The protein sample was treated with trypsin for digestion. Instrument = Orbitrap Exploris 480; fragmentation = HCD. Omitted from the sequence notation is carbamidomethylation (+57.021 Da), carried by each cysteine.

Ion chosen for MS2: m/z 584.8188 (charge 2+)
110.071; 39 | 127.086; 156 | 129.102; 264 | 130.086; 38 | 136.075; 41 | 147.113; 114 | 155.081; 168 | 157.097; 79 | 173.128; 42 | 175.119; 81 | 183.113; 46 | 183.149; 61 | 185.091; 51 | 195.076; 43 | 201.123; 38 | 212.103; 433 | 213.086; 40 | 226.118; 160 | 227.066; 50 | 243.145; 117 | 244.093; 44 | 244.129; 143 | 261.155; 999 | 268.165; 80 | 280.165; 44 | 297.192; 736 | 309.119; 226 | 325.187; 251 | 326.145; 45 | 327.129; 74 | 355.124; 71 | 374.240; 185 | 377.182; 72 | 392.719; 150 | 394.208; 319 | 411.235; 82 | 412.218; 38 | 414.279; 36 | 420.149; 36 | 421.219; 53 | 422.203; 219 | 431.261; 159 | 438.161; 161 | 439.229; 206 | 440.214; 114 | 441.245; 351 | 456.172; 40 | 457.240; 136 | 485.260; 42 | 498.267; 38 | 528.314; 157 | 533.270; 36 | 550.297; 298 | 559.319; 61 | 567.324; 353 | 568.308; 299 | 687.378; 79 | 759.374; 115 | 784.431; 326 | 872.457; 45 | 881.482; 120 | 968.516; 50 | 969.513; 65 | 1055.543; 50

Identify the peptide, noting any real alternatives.
LSSPPQAEAIR
Assignment confidence: 99%

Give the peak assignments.
175.12 y1, 559.32 y5, 280.17 y5^2, 687.38 y6, 784.43 y7, 392.72 y7^2, 881.48 y8, 441.25 y8^2, 968.52 y9, 1055.54 y10, 201.12 b2, 183.11 b2-H2O, 173.13 a2

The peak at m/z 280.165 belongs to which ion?
The m/z 280.165 peak is y5^2, meaning the last 5 residues (AEAIR), charge 2+.

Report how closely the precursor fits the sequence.
Error -1.5 ppm vs. calculated m/z 584.8197.

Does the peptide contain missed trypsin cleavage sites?
Zero.

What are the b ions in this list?
b2.